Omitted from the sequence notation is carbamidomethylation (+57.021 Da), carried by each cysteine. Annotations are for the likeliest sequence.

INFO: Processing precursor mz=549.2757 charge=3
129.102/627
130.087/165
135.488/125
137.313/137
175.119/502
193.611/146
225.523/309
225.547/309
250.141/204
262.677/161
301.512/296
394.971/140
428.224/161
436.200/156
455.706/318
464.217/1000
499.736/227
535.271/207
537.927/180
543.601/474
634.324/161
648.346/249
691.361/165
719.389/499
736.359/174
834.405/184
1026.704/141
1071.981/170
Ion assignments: y1 +R (175.119) | y3 +TC (436.200) | y5 +VL (648.346) | y6 +A (719.389) | y7 +D (834.405) | b4^2+ (250.141) | b8^2+ (464.217) | b9^2+ +A (499.736) | b13^2+ (736.359) | b8-NH3^2+ (455.706) | parent-NH3^3+ (543.601)
Possible identities: {"REGRPSEDAVLTCR": "probable, 90%"}
Precursor error: +3.1 ppm
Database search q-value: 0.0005
Order taken from the database: R1-R4, P5-E7, V10-L11, T12-C13

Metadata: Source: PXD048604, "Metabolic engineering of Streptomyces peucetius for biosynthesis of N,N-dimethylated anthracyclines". The sample was taken from Streptomyces peucetius subsp. caesius. The protease here was trypsin. Instrument = Q Exactive HF; fragmentation = HCD.